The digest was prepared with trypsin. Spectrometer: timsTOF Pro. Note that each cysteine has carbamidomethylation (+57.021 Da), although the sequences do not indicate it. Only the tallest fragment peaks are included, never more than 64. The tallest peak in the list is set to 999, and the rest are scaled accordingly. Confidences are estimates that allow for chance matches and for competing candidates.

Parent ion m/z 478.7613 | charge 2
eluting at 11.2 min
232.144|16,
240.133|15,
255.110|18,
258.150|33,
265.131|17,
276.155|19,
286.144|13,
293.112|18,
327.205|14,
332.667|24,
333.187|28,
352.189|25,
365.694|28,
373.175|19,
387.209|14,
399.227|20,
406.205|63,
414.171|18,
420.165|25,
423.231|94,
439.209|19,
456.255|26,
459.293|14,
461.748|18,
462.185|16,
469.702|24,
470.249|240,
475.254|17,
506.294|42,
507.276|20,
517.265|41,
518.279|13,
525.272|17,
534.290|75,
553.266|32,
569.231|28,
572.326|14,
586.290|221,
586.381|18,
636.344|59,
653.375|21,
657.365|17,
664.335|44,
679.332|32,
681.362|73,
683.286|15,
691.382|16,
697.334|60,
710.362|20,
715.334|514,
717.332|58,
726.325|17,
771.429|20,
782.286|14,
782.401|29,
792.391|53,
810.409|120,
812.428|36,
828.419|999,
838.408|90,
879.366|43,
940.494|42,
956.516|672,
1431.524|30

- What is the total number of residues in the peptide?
  Residue count: 7.

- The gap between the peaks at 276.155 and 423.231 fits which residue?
  gap=147.076; residue=phenylalanine (F); residue mass=147.068

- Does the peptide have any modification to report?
  Negative.

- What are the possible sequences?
  KLEYFEK 99%

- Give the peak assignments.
  258.150 (y2-H2O), 276.155 (y2), 332.667 (b5-NH3²⁺), 406.205 (y3-NH3), 423.231 (y3), 470.249 (p-NH3²⁺), 517.265 (b4-NH3), 534.290 (b4), 553.266 (internal-LEYF), 569.231 (internal-EYFE), 586.290 (y4), 664.335 (b5-NH3), 681.362 (b5), 697.334 (y5-H2O), 715.334 (y5), 792.391 (b6-H2O), 810.409 (b6), 828.419 (y6), 956.516 (p)

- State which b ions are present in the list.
  b4, b5 and b6.

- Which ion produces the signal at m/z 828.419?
  You are looking at y6 at m/z 828.419, which corresponds to the last 6 residues (LEYFEK), charge 1+.

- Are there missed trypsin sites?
  missed=1; after K1.

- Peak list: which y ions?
  y2, y3, y4, y5 and y6.